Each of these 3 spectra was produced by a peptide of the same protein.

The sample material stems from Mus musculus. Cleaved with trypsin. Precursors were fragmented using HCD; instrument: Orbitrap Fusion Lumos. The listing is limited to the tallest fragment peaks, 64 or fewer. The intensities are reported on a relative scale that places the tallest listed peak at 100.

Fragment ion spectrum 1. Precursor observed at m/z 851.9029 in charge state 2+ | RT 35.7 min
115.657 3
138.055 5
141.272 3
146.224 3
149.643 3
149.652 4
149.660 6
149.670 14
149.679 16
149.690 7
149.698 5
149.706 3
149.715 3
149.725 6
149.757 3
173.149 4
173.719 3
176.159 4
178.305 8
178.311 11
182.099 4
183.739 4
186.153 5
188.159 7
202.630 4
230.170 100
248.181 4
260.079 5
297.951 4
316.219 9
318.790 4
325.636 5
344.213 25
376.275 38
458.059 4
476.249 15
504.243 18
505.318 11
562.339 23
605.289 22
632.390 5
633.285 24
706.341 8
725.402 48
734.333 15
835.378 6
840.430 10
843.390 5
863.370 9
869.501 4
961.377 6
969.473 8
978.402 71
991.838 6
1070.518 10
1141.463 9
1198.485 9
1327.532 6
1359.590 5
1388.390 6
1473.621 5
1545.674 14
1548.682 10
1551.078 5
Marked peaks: whole tag at 230.170 | a1 at 316.219 | b1 at 344.213 | y1 at 376.275 | a2 at 476.249 | b2 at 504.243 | y2 at 505.318 | y3 at 562.339 | a3 at 605.289 | b3 at 633.285 | a4 at 706.341 | y4 at 725.402 | b4 at 734.333 | a5 at 835.378 | y5 at 840.430 | precursor-17^2+ at 843.390 | b5 at 863.370 | b6-17 at 961.377 | y6 at 969.473 | b6 at 978.402 | y7 at 1070.518 | b7 at 1141.463 | b8 at 1198.485 | b9 at 1327.532 | y9 at 1359.590
Call: [TMT6plex]-NC[Carbamidomethyl]ETEDYGEK[TMT6plex]
Estimated confidence: 99%

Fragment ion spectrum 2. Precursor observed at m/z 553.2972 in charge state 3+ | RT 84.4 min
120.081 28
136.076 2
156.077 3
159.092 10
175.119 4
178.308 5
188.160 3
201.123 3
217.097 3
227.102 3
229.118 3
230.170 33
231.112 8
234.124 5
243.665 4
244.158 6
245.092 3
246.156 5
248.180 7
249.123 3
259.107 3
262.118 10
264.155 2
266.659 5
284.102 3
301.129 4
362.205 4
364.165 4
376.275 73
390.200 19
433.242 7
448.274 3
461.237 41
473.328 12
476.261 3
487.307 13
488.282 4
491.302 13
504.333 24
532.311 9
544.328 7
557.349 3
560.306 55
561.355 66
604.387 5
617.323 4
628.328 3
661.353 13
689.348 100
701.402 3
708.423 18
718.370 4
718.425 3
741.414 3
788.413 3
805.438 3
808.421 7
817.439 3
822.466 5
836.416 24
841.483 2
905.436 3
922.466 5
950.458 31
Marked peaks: Imm-F at 120.081 | internal VE-28 at 201.123 | internal VE at 229.118 | whole tag at 230.170 | internal FN-28 at 234.124 | y2-17^2+ at 244.158 | internal FN at 262.118 | a1 at 362.205 | y1 at 376.275 | b1 at 390.200 | a2 at 433.242 | b2 at 461.237 | y2-17 at 487.307 | y2 at 504.333 | a3 at 532.311 | y3-17 at 544.328 | b3 at 560.306 | y3 at 561.355 | a4 at 661.353 | b4 at 689.348 | y4 at 708.423 | y5-17 at 805.438 | a5 at 808.421 | y5 at 822.466 | b5 at 836.416 | a6 at 922.466 | b6 at 950.458
Call: [TMT6plex]-C[Carbamidomethyl]AVEFNFGQK[TMT6plex]
Estimated confidence: 99%

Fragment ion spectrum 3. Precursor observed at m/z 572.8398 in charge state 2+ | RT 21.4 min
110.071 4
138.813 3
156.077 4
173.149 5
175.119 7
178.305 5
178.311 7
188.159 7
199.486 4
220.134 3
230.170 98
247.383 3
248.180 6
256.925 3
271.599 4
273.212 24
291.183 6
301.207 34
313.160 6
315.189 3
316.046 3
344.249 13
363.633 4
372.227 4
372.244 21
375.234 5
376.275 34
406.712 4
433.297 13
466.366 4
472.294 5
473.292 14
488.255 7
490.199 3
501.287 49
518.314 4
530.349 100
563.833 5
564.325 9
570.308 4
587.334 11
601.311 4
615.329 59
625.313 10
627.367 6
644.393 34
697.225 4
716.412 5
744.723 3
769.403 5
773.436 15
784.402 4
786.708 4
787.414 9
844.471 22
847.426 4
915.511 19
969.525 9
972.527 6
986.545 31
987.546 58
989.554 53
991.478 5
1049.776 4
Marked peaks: whole tag at 230.170 | a1 at 273.212 | b1 at 301.207 | a2 at 344.249 | b2 at 372.244 | y1 at 376.275 | y2 at 433.297 | a3 at 473.292 | b3 at 501.287 | y3 at 530.349 | precursor-18^2+ at 563.833 | precursor-17^2+ at 564.325 | a4 at 587.334 | b4 at 615.329 | y4-17 at 627.367 | y4 at 644.393 | b6 at 769.403 | y5 at 773.436 | y6 at 844.471
Call: [TMT6plex]-AAENPGK[TMT6plex]
Estimated confidence: 99%

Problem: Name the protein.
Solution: Heterogeneous nuclear ribonucleoprotein U (Hnrnpu, Q8VEK3).

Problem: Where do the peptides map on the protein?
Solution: NCETEDYGEK (366-375), CAVEFNFGQK (429-438), AAENPGK (494-500).

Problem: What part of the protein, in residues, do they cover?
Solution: 3% (27 of 800 residues).